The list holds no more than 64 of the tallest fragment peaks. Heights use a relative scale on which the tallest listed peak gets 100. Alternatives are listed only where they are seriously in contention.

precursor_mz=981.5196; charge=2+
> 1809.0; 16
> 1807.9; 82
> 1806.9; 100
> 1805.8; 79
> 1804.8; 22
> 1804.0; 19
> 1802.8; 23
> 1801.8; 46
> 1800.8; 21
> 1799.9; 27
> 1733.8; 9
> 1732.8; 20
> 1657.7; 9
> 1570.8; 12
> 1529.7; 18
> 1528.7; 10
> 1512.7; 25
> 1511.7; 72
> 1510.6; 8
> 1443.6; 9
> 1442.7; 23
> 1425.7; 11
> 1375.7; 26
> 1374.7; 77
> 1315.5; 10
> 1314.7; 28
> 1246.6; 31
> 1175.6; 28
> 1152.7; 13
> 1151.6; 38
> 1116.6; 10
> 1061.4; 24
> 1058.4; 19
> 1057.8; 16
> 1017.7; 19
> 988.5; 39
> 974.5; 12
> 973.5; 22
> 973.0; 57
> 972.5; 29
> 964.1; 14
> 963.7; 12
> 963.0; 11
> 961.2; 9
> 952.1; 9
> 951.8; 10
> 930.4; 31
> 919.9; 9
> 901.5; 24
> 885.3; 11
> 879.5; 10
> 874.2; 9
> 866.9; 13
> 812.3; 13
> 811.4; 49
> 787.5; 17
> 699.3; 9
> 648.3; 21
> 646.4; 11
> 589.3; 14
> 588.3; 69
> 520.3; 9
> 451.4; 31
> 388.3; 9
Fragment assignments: 588.3 y2+ +HK(tmtpro) | 787.5 y4+ +AQ | 901.5 y5+ +N | 988.5 y6+ +S | 1151.6 y7+ +Y | 1314.7 y8+ +Y | 1442.7 y9+ +Q | 1570.8 y10+ +Q | 520.3 b2+ +(tmtpro)-SQ | 648.3 b3+ +Q | 811.4 b4+ +Y | 974.5 b5+ +Y | 1061.4 b6+ +S | 1175.6 b7+ +N | 1246.6 b8+ +A | 1374.7 b9+ +Q | 1511.7 b10+ +H | 699.3 y3-NH3+ | 1425.7 y9-NH3+ | 451.4 y1+ or y5++ | 972.5 precursor-H2O++ | 589.3 y2+ isotope | 812.3 b4+ isotope | 1152.7 y7+ isotope | 1315.5 y8+ isotope | 1375.7 b9+ isotope | 1443.6 y9+ isotope | 1512.7 b10+ isotope
Leading candidate: (tmtpro)-SQQYYSNAQHK(tmtpro), 99%
Molecular formula: C74[13C]14H134N20[15N]4O26
Calculated monoisotopic mass: 1961.0252 Da
Precursor mass error: -0.3 ppm
Bonds covered: 10 of 10
Order not shown by the fragments: none

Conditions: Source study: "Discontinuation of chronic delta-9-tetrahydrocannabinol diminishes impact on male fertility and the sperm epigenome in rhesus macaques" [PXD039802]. Derived from Macaca mulatta. Recorded for this sample: run type: fraction series; material: seminal fluid; mixed conditions: pre-THC, moderate THC, heavy THC and post-discontinuation samples plus pooled reference. Peptides were produced with trypsin as the protease. Mass spectrometer used: Orbitrap Fusion. Low-resolution MS/MS; allow 0.5 m/z on fragment masses.